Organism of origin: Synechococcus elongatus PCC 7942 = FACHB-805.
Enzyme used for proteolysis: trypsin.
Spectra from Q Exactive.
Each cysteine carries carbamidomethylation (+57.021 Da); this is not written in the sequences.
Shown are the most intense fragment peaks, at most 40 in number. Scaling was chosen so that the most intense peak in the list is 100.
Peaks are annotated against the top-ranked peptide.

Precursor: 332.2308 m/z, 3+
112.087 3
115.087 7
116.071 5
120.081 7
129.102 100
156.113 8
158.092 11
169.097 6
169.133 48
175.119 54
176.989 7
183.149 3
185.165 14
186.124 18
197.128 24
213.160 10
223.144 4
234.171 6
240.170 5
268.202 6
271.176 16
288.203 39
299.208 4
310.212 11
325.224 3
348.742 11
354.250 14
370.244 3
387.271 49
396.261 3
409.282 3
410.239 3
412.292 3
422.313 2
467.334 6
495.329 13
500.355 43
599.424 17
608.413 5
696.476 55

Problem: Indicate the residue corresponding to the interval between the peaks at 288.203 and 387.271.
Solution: The step is 99.068; valine (V) has residue mass 99.068 and matches it.

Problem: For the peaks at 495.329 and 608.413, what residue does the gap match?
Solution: With a residue mass of 113.084, leucine or isoleucine (L/I) matches the gap of 113.084.

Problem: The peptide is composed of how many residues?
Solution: The peptide is 9 residues long.

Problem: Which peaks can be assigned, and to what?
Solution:
175.119  y1
288.203  y2
387.271  y3
500.355  y4
599.424  y5
696.476  y6
348.742  y6^2+
299.208  b3
396.261  b4
495.329  b5
608.413  b6
158.092  y1-NH3
271.176  y2-NH3
370.244  y3-NH3
467.334  a5
169.133  int. PV-CO
185.165  int. VL-CO
186.124  int. GK
197.128  int. PV
213.160  int. VL
310.212  int. PVL
325.224  int. KPV
409.282  int. PVLV
112.087  Imm-R-NH3

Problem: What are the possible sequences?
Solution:
1) LGKPVLVLR: confident